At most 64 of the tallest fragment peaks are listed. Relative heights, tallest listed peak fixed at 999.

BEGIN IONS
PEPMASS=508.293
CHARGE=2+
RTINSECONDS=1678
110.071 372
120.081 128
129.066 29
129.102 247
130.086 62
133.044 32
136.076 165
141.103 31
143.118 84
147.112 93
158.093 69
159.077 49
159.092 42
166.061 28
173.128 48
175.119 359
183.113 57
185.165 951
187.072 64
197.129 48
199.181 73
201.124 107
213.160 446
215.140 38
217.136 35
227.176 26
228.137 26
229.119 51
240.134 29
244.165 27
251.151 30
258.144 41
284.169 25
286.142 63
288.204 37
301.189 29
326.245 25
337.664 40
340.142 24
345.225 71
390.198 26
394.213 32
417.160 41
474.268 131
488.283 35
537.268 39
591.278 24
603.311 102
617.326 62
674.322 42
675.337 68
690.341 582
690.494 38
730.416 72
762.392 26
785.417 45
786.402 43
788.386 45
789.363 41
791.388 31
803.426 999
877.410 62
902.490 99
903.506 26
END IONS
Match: LVLSEEAVR
Conf.: very strong, 99%
Not ruled out: nothing close
Monoisotopic mass: 1014.5710 Da
Intensity explained: 60%
Bond coverage: 7 of 8
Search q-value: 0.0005
Organism: Homo sapiens
Measured neutral mass: 1014.571 Da
Ions assigned: 158.093 [y1-NH3] | 173.128 [LS-CO internal] | 175.119 [y1] | 183.113 [LS-H2O internal] | 185.165 [a2] | 201.124 [LS internal] | 213.160 [b2] | 326.245 [b3] | 345.225 [y3] | 417.160 [SEEA internal] | 474.268 [y4] | 603.311 [y5] | 690.341 [y6] | 785.417 [y7-H2O] | 786.402 [y7-NH3] | 803.426 [y7] | 902.490 [y8]

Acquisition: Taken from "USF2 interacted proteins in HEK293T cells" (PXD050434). Material from Homo sapiens was analysed. Sample details: strain: HEK293T; material: cells; genotype: overexpression of GFP-USF2; treatment: GFP-Trap pull-down (bait GFP-USF2); extract: GFP-Trap eluate. Protease for the digest: trypsin. The mass spectrometer used was Orbitrap Exploris 240, with HCD as the fragmentation method.